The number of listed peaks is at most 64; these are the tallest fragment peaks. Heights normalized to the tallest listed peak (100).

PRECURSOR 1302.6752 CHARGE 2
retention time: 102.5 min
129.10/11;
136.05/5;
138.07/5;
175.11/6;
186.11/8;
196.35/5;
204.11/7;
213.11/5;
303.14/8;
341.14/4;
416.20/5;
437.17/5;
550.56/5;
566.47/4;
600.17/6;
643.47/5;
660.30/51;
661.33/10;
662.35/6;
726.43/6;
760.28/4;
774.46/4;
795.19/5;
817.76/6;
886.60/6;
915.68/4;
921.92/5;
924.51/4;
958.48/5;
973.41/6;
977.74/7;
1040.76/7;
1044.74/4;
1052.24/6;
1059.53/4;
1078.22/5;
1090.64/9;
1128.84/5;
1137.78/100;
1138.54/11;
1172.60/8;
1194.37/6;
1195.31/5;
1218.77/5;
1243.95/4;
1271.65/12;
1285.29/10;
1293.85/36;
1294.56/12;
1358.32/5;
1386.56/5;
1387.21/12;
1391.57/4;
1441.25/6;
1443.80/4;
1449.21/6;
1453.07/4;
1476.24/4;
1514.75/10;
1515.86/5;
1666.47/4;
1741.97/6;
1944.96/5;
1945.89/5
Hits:
1. ESNPPHSDLLQDVNTALIPFLQR: almost certain, 99%
Modified residues: none
Molecular formula: C115H182N32O37
Mass error: +0.6 ppm
Bond coverage: 9 of 22
What each peak is: 175.11 y1, 416.20 y3, 643.47 y5-NH3, 660.30 y5, 661.33 y5 isotope, 886.60 y7, 1090.64 b10, 1137.78 y20 2+, 1172.60 y10, 1218.77 b11, 1271.65 y11, 1293.85 prec-H2O 2+, 1294.56 prec-NH3 2+, 1514.75 y13, 1515.86 y13 isotope, 1944.96 b18, 1945.89 b18 isotope

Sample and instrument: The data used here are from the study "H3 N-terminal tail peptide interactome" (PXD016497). Material from Xenopus laevis was analysed. Recorded for this sample: material: egg extract; extract: biotinylated H3.3 N-terminal tail peptide pull-down, streptavidin beads. Digestion of the proteins employed trypsin. MS/MS on Orbitrap Fusion, fragmentation by HCD. MS2 resolution: low (0.5 m/z tolerance).